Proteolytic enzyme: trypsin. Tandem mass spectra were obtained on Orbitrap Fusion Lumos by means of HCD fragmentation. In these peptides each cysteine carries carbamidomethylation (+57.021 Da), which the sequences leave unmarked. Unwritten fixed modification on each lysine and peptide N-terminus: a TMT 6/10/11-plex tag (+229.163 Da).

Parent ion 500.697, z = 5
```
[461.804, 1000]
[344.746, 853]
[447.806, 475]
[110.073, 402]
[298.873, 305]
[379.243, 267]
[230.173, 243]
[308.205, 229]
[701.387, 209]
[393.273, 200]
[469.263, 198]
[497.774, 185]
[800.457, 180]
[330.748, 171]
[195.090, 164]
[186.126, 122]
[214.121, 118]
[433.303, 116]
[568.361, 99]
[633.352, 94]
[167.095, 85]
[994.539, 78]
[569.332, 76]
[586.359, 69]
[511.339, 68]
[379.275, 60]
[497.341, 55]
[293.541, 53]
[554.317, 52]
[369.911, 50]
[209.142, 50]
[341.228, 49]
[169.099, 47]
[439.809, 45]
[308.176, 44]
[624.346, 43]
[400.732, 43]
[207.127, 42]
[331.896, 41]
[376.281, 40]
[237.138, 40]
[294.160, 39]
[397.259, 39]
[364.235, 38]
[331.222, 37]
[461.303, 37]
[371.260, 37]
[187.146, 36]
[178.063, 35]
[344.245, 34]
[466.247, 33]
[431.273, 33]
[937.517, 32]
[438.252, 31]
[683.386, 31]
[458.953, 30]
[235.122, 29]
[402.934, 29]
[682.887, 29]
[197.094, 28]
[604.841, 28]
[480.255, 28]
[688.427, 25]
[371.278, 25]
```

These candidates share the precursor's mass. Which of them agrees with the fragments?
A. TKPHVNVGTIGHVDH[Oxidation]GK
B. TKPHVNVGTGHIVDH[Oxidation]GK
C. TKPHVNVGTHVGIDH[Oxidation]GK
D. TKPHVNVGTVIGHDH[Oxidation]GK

Chosen: A (TKPHVNVGTIGHVDH[Oxidation]GK). The b and y ion matches total 24 for A, 20 for B, 18 for C and 18 for D.

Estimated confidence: 90%
Annotated peaks: 110.073 immonium H; 167.095 int GH-CO; 186.126 int VN-CO; 195.090 int GH; 207.127 int PH-CO; 209.142 int HV-CO; 214.121 int VN; 230.173 whole tag; 235.122 int PH; 237.138 int HV; 294.160 int GHV; 308.176 int IGH; 308.205 b4^3+; 331.222 b1; 341.228 b5^3+; 344.746 b2^2+; 376.281 y1; 379.243 b6^3+; 393.273 b3^2+; 400.732 y5^2+; 431.273 b8^3+; 433.303 y2; 461.804 b4^2+; 469.263 y6^2+; 497.774 y7^2+; 511.339 b5^2+; 554.317 y8^2+; 568.361 b6^2+; 569.332 y3-NH3; 586.359 y3; 604.841 y9^2+; 624.346 y10-H2O^2+; 633.352 y10^2+; 682.887 y11^2+; 683.386 y11^2+ isotope; 701.387 y4; 800.457 y5; 937.517 y6; 994.539 y7